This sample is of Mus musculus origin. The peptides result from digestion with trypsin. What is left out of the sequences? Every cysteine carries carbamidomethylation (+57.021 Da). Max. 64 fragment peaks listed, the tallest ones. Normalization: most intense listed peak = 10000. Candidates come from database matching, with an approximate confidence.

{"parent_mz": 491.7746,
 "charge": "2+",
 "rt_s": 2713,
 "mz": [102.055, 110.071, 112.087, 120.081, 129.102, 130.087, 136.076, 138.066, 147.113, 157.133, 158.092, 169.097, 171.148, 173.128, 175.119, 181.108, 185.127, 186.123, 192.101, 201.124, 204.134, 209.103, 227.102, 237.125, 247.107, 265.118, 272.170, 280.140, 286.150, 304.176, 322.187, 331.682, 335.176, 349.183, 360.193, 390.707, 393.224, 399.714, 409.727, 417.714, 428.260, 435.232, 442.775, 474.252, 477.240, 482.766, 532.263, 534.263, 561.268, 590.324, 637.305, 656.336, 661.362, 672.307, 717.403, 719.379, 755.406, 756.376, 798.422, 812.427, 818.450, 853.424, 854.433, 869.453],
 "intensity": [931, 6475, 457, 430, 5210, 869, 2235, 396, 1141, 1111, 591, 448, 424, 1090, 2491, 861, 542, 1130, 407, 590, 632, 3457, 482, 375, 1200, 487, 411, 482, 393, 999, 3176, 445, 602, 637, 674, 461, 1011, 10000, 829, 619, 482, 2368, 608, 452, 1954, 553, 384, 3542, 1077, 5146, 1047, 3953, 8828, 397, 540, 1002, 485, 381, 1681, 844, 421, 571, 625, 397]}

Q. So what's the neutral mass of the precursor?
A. Evaluating 2 × (m/z − 1.00728) gives 981.535 Da.

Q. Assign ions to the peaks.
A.
ion	m/z
imm(H)	110.071
imm(R-NH3)	112.087
a2	157.133
y1-NH3	158.092
y1	175.119
AH-CO internal	181.108
b2	185.127
AH internal	209.103
AHA internal	280.140
b3-H2O	304.176
b3	322.187
y3	349.183
y7-H2O^2	390.707
b4	393.224
y7^2	399.714
y8^2	435.232
y4	477.240
precursor-H2O^2	482.766
y5	590.324
y6	661.362
y7	798.422
y8	869.453

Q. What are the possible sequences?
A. LAHALQSSR
Chance of being right: 99%

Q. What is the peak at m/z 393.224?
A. m/z 393.224 is assigned as b4, that is, the first 4 residues (LAHA), charge 1+.

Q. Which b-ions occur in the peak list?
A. b2, b3 and b4.

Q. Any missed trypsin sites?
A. It has none.